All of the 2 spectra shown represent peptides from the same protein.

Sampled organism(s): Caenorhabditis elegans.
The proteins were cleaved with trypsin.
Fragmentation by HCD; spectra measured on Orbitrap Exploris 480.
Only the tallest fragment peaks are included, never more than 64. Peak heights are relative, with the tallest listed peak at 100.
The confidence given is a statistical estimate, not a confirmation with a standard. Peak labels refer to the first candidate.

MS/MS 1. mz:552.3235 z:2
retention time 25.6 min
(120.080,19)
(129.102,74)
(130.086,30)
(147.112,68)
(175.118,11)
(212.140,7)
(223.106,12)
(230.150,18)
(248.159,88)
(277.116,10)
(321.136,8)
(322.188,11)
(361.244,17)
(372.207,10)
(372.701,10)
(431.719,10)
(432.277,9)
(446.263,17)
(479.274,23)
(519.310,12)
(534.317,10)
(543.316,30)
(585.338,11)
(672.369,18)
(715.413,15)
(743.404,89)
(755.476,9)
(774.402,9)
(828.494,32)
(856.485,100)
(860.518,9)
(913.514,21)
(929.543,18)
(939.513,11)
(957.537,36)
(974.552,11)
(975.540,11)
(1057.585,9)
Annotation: 147.112 [y1], 248.159 [y2], 361.244 [y3], 432.277 [y4], 519.310 [y5], 860.518 [y8], 585.338 [b5], 672.369 [b6], 743.404 [b7], 372.207 [b7 2+], 856.485 [b8], 957.537 [b9], 479.274 [b9 2+], 129.102 [y1-H2O], 130.086 [y1-NH3], 230.150 [y2-H2O], 939.513 [b9-H2O], 715.413 [a7], 828.494 [a8], 929.543 [a9], 543.316 [precursor-H2O 2+]
Shortlist:
* SREVLSALTK (prob. 0.99)

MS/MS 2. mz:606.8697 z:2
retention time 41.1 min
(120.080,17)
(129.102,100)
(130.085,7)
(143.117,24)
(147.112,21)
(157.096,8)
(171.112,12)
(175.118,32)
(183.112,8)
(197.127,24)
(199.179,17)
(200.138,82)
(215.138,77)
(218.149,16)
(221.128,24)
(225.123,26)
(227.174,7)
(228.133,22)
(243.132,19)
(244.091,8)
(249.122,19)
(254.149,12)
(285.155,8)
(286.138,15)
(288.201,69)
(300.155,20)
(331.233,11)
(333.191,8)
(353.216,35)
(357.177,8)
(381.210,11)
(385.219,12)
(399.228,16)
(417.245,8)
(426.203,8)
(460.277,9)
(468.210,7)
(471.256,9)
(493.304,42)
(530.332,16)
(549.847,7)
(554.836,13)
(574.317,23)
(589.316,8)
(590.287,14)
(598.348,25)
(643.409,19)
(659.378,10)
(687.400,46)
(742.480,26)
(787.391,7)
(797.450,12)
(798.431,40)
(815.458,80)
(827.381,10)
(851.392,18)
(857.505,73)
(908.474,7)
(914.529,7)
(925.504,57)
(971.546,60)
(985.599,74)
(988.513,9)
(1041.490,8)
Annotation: 175.118 [y1], 417.245 [y3], 530.332 [y4], 643.409 [y5], 742.480 [y6], 857.505 [y7], 985.599 [y8], 493.304 [y8 2+], 549.847 [y9 2+], 228.133 [b2], 471.256 [b4], 399.228 [y3-H2O], 200.138 [a2], 598.348 [precursor-NH3 2+]
Shortlist:
* NIKDVLLLER (prob. 0.98)

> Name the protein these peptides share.
Dimethylglycine dehydrogenase, mitochondrial (CELE_Y37E3.17, A0A486WWC6).

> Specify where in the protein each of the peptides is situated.
NIKDVLLLER (50-59), SREVLSALTK (614-623).

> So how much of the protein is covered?
The peptides cover 20 of the 840 residues, i.e. 2%.